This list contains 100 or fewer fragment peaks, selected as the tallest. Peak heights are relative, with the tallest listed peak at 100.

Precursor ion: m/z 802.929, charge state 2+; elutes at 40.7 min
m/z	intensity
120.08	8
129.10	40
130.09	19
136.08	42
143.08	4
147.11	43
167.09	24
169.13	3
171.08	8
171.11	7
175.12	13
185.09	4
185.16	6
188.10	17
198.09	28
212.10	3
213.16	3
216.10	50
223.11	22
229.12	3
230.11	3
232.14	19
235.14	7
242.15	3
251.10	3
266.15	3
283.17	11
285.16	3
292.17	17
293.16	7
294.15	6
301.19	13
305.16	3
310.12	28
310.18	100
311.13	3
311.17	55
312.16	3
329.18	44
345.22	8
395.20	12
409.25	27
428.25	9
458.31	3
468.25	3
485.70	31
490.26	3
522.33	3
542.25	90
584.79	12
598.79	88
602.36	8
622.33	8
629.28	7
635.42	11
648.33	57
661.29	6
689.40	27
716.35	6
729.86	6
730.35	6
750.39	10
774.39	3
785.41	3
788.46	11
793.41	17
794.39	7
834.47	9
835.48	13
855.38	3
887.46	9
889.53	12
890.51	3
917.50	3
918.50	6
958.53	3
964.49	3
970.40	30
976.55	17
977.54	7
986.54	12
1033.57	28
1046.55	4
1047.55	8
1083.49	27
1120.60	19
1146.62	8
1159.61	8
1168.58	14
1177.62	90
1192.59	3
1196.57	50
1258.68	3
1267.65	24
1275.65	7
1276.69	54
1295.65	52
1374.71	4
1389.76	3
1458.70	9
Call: NTIVGSGSTVSGSIIGR, 99%
PTMs: none
Calculated monoisotopic mass: 1603.8529 Da
Explained intensity: 32%
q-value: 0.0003
Annotated peaks: 175.12 y1, 188.10 a2, 198.09 b2-H2O, 216.10 b2, 232.14 y2, 301.19 a3, 311.17 b3-H2O, 312.16 b3-NH3, 329.18 b3, 345.22 y3, 428.25 b4, 458.31 y4, 468.25 b5-NH3, 602.36 y6, 689.40 y7, 716.35 b8, 788.46 y8, 958.53 y10-H2O, 976.55 y10, 1033.57 y11, 1120.60 y12, 1159.61 y13-H2O, 1177.62 y13, 1258.68 y14-H2O, 1276.69 y14, 1389.76 y15

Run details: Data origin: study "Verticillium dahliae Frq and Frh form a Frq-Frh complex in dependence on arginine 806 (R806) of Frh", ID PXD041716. Species: Verticillium dahliae JR2. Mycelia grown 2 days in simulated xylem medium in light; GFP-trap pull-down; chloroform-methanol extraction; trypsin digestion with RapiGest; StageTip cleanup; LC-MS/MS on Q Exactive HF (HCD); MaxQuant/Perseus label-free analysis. Sample conditions: strain: JR2; material: mycelium; medium: simulated xylem medium (liquid); time: 2 days. The peptides come from proteins digested with trypsin. Which instrument and fragmentation? Q Exactive HF and HCD.